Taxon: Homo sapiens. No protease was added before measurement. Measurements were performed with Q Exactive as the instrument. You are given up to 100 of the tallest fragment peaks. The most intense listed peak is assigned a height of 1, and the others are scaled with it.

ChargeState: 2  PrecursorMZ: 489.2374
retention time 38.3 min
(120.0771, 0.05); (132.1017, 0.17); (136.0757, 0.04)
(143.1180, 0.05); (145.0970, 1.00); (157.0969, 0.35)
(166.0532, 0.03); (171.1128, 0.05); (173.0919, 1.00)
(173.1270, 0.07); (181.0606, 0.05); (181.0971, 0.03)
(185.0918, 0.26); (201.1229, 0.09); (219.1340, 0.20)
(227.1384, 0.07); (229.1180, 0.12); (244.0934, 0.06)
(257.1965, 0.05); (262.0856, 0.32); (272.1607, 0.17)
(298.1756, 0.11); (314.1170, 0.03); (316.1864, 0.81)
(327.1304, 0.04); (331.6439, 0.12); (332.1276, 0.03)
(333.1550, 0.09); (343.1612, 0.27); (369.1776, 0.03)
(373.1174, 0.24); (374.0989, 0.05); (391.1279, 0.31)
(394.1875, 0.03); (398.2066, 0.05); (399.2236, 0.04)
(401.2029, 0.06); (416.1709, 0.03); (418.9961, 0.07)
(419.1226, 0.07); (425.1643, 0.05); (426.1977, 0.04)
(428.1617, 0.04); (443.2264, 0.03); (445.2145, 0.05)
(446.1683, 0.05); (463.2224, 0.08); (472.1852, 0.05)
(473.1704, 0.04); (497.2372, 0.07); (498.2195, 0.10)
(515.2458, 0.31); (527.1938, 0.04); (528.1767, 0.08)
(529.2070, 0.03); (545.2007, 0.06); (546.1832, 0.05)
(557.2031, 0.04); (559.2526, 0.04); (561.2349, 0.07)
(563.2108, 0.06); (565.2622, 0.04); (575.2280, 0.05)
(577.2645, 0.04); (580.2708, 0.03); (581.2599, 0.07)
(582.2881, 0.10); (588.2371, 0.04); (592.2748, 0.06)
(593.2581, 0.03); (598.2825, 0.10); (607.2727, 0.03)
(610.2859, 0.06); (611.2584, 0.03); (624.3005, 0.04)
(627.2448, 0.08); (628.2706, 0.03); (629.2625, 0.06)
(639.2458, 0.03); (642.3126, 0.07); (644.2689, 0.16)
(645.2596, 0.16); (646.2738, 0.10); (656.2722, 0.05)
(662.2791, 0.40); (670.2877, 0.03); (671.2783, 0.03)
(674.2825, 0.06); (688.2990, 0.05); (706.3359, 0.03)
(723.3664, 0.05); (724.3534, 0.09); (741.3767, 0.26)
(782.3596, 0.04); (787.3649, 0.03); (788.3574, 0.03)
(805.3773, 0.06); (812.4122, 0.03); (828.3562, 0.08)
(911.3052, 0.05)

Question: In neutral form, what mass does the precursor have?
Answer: 976.460 Da, obtained as 2 × (m/z − 1.00728).

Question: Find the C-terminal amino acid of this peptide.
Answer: Residue: leucine or isoleucine (L/I).

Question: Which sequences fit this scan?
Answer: TAVENM[Oxidation]PSL, probability 0.99

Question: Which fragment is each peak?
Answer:
132.1017  y1 +L
219.1340  y2 +S
316.1864  y3 +P
463.2224  y4 +M[Oxidation]
577.2645  y5 +N
805.3773  y7 +VE
173.0919  b2 +TA
272.1607  b3 +V
401.2029  b4 +E
515.2458  b5 +N
662.2791  b6 +M[Oxidation]
201.1229  y2-H2O
298.1756  y3-H2O
399.2236  y4-CH4SO
445.2145  y4-H2O
559.2526  y5-H2O
642.3126  y6-CH4SO
688.2990  y6-H2O
741.3767  y7-CH4SO
787.3649  y7-H2O
812.4122  y8-CH4SO
497.2372  b5-H2O
498.2195  b5-NH3
598.2825  b6-CH4SO
644.2689  b6-H2O
645.2596  b6-NH3
828.3562  b8-H2O
145.0970  a2
143.1180  internal AV-CO
157.0969  internal PS-CO
171.1128  internal AV
185.0918  internal PS
229.1180  internal VE
244.0934  internal EN
262.0856  internal NM[Oxidation]
314.1170  internal M[Oxidation]PS-H2O
332.1276  internal M[Oxidation]PS
343.1612  internal VEN
373.1174  internal ENM[Oxidation]-H2O
391.1279  internal ENM[Oxidation]
446.1683  internal NM[Oxidation]PS